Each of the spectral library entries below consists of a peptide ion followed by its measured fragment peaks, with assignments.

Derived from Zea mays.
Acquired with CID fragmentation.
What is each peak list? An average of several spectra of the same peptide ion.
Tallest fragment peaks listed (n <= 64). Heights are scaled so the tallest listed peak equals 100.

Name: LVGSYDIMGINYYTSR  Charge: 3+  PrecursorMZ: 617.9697
363.193 12 y3
526.255 54 y4
534.225 8
536.222 15
635.294 32 b6
649.323 33
689.316 54 y5
724.292 8
748.376 33 b7
768.331 7
786.329 19 y6-NH3
803.358 100 y6
805.348 13
814.326 23
916.435 8 y7
936.433 21 b9
956.446 14
957.424 11
973.460 56 y8
1105.500 17
Assignment confidence: 0.99